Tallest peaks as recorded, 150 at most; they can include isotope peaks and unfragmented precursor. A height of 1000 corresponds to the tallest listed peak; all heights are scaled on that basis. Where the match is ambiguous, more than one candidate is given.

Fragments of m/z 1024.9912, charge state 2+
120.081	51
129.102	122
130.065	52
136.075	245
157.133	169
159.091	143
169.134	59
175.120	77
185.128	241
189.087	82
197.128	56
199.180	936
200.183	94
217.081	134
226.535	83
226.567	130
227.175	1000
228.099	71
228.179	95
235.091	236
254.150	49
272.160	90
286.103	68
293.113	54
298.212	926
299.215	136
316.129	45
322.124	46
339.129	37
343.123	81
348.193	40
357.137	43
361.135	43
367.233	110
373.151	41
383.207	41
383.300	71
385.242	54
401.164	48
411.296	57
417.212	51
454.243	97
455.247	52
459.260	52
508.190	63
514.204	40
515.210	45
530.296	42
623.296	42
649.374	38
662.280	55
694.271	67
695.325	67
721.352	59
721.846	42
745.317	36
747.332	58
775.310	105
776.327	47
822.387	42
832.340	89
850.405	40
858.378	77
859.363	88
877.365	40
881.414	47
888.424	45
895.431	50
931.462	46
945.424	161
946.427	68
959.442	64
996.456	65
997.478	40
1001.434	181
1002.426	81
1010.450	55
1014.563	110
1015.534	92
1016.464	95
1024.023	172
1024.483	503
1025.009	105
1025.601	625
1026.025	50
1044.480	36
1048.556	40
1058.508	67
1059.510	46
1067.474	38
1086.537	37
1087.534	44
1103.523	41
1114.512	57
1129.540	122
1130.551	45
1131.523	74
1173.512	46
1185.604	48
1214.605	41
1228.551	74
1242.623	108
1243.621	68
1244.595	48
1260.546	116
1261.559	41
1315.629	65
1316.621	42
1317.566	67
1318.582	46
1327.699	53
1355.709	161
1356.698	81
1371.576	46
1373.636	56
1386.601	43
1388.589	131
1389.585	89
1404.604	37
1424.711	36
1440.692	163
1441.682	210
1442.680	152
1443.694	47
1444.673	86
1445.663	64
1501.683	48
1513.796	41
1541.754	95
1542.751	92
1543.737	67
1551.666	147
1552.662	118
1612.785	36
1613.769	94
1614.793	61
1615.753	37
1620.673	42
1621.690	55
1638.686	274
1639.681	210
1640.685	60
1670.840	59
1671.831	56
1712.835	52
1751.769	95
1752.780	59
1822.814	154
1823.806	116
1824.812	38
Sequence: LIALSYC[Carbamidomethyl]NLHGLWEGSTD
Confidence: 0.99
Alternative assignments: none found
Modifications: carbamidomethylation on C7 | Theoretical neutral mass: 2047.9673 Da | Mass error: +0.3 ppm | Intensity explained: 50% | Backbone bonds with an ion: 15 of 17 | Measured neutral mass: 2047.968 Da | Order not fixed by the main ion series: T17-D18
Peaks accounted for:
b2	227.175
a2	199.180
b3	298.212
y14	1638.686
Imm-Y	136.075
IA internal	185.128
y2	235.091
y14 M+1	1639.681
y9	1001.434
IA-28 internal	157.133
b12	1355.709
y16	1822.814
y13	1551.666
Imm-W	159.091
b3 M+1	299.215
y2-18	217.081
y12	1388.589
y13 M+1	1552.662
y16 M+1	1823.806
b11	1242.623
y15	1751.769
precursor-17^2	1016.464
b2 M+1	228.179
a2 M+1	200.183
ALS internal	272.160
y12 M+1	1389.585
ST internal	189.087
y11	1228.551
a4	383.300
b11 M+1	1243.621
y6	694.271
y17-18^2	959.442
y5	508.190
y14 M+2	1640.685
y15 M+1	1752.780
b14	1670.840
b4	411.296
y10	1114.512
b14 M+1	1671.831
IALS internal	385.242
ALS-18 internal	254.150
b10	1185.604
y13^2	776.327
y12-17	1371.576
y3	322.124
WE internal	316.129
y4-18	361.135
y14-18	1620.673
WEG internal	373.151
b9	1048.556
y16 M+2	1824.812

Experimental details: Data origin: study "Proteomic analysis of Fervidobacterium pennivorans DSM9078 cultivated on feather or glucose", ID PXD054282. organism=Fervidobacterium pennivorans DSM 9078. The study asks which enzymes the thermophilic anaerobe Fervidobacterium pennivorans DSM 9078 uses to degrade chicken feather keratin. Cells were grown with feather or glucose as the sole carbon source, and both the cellular proteome and the exoproteome were analysed by label-free shotgun proteomics. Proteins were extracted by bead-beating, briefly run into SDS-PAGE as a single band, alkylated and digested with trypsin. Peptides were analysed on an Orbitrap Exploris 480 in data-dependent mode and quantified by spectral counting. The sample: strain: DSM 9078; genome: CP003260. enzyme=trypsin. Spectrometer: Orbitrap Exploris 480.